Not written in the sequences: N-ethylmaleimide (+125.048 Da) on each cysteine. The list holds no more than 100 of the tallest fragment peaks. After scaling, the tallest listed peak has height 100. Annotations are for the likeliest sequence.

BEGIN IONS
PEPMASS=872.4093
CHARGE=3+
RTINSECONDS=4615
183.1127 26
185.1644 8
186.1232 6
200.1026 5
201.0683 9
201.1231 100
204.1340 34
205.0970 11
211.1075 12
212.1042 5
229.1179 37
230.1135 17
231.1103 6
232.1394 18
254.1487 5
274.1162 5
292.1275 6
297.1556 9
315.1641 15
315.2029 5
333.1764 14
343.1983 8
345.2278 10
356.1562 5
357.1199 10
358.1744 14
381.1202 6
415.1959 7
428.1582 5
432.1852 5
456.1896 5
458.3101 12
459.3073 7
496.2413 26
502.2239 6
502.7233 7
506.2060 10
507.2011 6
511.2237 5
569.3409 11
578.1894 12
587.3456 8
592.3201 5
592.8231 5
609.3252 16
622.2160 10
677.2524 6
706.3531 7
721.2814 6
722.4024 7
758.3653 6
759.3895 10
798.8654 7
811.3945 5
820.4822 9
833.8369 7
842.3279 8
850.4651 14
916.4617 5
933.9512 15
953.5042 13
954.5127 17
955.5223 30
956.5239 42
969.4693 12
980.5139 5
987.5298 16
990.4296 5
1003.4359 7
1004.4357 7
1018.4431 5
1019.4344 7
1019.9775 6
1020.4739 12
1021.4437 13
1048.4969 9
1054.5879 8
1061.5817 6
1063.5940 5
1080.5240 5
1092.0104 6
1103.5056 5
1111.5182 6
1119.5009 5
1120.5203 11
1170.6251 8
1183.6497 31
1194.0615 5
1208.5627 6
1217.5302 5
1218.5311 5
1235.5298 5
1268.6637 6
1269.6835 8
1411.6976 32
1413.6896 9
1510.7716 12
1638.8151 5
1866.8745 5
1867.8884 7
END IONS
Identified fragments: 204.1340 (y2 +GK); 333.1764 (y3 +E); 496.2413 (y4 +Y); 609.3252 (y5 +L); 722.4024 (y6 +I); 850.4651 (y7 +Q); 987.5298 (y8 +H); 1183.6497 (y10 +PV); 592.3201 (y10++); 1411.6976 (y11 +C); 706.3531 (y11++); 1510.7716 (y12 +V); 1638.8151 (y13 +Q); 1866.8745 (y14 +C); 933.9512 (y14++); 969.4693 (y15++ +A); 1019.9775 (y16++ +T); 1048.4969 (y17++ +G); 1092.0104 (y18++ +S); 1120.5203 (y19++ +G); 1194.0615 (y20++ +F); 229.1179 (b2 +EV); 186.1232 (y2-H2O); 315.1641 (y3-H2O); 811.3945 (y13-NH3++); 1111.5182 (y19-H2O++); 211.1075 (b2-H2O); 358.1744 (b3-H2O); 415.1959 (b4-H2O); 502.2239 (b5-H2O); 201.1231 (a2); 205.0970 (internal FG); 212.1042 (internal GTA-H2O); 230.1135 (internal GTA); 274.1162 (internal FGS-H2O); 292.1275 (internal FGS); 357.1199 (internal CQ); 428.1582 (internal ACQ); 456.1896 (internal CQV); 592.8231 (y10++ isotope); 1020.4739 (y16++ isotope); 1867.8884 (y14 isotope)
Possible identities:
1) EVFGSGTACQVCPVHQILYEGK	good
Mass error: -5.2 ppm
Backbone bonds with an ion: 18 of 21
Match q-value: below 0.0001
Source protein: Branched-chain-amino-acid aminotransferase, mitochondrial (Bcat2, O35854)
Position in protein: 335-356
Species: Rattus norvegicus
Measured neutral mass: 2614.206 Da
Order not shown by the fragments: E1-V2, P13-V14, G21-K22

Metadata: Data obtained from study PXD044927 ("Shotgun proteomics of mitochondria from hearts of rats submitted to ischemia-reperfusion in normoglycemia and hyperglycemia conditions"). The sample derives from Rattus norvegicus. Enzyme used for proteolysis: trypsin. Measurements were performed with Q Exactive HF as the instrument.